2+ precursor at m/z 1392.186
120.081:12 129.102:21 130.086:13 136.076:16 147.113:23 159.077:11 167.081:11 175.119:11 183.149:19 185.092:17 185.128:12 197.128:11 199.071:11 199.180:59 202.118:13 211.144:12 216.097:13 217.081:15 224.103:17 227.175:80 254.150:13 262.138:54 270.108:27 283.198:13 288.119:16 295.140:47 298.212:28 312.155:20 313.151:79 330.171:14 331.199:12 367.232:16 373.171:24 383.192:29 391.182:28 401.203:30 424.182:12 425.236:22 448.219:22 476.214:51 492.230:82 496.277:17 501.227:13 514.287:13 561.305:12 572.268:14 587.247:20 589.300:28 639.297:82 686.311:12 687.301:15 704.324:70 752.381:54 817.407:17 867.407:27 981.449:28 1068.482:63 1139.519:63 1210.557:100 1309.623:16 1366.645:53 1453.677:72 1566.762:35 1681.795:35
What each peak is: 147.11 [y1] | 262.14 [y2] | 391.18 [y3] | 492.23 [y4] | 639.30 [y5] | 752.38 [y6] | 867.41 [y7] | 981.45 [y8] | 1068.48 [y9] | 1139.52 [y10] | 1210.56 [y11] | 1309.62 [y12] | 1366.65 [y13] | 1453.68 [y14] | 1566.76 [y15] | 1681.80 [y16] | 227.18 [b2] | 298.21 [b3] | 514.29 [b5] | 129.10 [y1-H2O] | 130.09 [y1-NH3] | 373.17 [y3-H2O] | 367.23 [b4-H2O] | 496.28 [b5-H2O] | 199.18 [a2] | 159.08 [internal-AS] | 167.08 [internal-PS-H2O] | 185.09 [internal-PS] | 185.13 [internal-LA] | 199.07 [internal-SE-H2O] | 216.10 [internal-SQ] | 217.08 [internal-SE] | 270.11 [internal-ASE-H2O] | 288.12 [internal-ASE] | 295.14 [internal-PSQ-H2O] | 313.15 [internal-PSQ] | 401.20 [internal-LASE] | 476.21 [internal-PSQY] | 589.30 [internal-PSQYL] | 704.32 [internal-PSQYLD] | 120.08 [imm F] | 136.08 [imm Y]
Shortlist:
- ILASEPSQYLDLSGVAASNDLFTEDK (almost certain)
Elemental formula: C122H191N29O45 | Theoretical neutral mass: 2782.3549 Da | Matched intensity: 82% | Cleavages seen: 19 of 25 | From protein: UDP-glucose:glycoprotein glucosyltransferase (LOC118262403, A0A9R0CUB4) | Protein's organism: Spodoptera frugiperda

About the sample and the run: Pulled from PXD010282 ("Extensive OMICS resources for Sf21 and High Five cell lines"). The study's record names Spodoptera frugiperda and Trichoplusia ni. Conditions of this sample: strain: Sf21; material: cells; extract: tryptic peptides, high pH reversed-phase prefractionated; method: MaxQuant Andromeda peak list, HCD FTMS. The protease used was trypsin. Fragment m/z values are singly charged equivalents where a charge could be assigned, and as recorded otherwise.